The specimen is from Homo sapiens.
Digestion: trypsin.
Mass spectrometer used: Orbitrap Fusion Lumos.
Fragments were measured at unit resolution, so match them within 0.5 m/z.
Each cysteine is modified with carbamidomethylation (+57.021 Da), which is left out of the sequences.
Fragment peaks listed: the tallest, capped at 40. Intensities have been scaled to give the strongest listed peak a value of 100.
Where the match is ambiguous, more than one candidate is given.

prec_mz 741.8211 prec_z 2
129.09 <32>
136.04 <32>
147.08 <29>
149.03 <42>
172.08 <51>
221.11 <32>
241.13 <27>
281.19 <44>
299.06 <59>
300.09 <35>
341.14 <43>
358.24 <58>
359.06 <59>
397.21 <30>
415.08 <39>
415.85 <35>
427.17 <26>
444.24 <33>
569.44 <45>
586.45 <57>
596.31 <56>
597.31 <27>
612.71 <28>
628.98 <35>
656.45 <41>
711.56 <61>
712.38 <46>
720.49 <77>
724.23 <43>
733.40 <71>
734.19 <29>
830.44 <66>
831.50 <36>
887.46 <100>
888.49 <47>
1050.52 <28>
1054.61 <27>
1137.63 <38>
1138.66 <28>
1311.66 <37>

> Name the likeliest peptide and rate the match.
  (+43.01)-QSSSYGPHGYGSGR	0.90

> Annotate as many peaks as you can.
733.40 y7 | 830.44 y8 | 887.46 y9 | 1050.52 y10 | 1137.63 y11 | 569.44 y11^2 | 612.71 y12^2 | 1311.66 y13 | 656.45 y13^2 | 172.08 b1 | 241.13 b2-H2O | 444.24 y9^2 or b8^2 | 596.31 y6 or b5 | 136.04 immonium Y | 831.50 y8 13C | 888.49 y9 13C | 1138.66 y11 13C

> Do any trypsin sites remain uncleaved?
No site was missed.

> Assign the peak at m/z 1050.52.
m/z 1050.52 = y10; the last 10 residues (YGPHGYGSGR), charge 1+.